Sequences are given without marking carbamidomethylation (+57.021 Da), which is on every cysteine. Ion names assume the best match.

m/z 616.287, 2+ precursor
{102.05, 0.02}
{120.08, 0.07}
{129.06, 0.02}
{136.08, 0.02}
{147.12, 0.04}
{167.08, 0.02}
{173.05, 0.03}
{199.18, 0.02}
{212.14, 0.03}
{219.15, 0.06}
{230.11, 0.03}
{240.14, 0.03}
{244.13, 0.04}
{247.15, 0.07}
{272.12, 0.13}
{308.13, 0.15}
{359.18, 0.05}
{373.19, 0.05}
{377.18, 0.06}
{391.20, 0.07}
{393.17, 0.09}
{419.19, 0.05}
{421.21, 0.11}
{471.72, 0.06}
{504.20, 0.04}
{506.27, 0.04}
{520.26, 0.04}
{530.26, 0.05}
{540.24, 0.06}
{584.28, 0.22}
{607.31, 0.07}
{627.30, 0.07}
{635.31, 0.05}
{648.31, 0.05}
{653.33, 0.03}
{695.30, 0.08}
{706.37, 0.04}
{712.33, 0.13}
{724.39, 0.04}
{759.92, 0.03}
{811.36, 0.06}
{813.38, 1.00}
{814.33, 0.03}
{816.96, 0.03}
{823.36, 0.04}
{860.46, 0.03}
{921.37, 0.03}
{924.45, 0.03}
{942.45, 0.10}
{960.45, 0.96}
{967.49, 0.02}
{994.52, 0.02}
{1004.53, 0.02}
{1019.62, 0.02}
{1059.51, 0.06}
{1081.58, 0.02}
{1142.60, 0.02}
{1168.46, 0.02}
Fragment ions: y1 (147.12) | y5 (712.33) | y6 (813.38) | y7 (960.45) | y8 (1059.51) | y8++ (530.26) | b2 (173.05) | b3 (272.12) | b4 (419.19) | y5-NH3 (695.30) | y7-H2O (942.45) | y7-H2O++ (471.72) | a3 (244.13) | a4 (391.20) | VF-CO internal (219.15) | VF internal (247.15) | imm F (120.08) | imm Y (136.08)
Peptide candidates:
#1 GDVFTEYICK, probability 99%
Explained intensity: 63%; Bond coverage: 5 of 9; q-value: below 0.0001; From protein: Lactadherin (MFGE8, P79385); Protein's organism: Sus scrofa; Neutral mass: 1230.559 Da; Residues the ladder does not order: G1-D2, E6-C9

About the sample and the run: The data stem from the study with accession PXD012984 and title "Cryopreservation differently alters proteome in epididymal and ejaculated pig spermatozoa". The biological source of the sample is Sus scrofa domesticus. The study compares the proteome of fresh and frozen-thawed boar spermatozoa taken from the cauda epididymis and from the ejaculate of the same boars, which differ in how well they survive freezing. Four sperm sources (fresh and frozen-thawed, epididymal and ejaculated) were quantified by SWATH with three technical replicates each. Sample conditions: material: spermatozoa. Protease: trypsin. The mass spectrometer was TripleTOF 5600.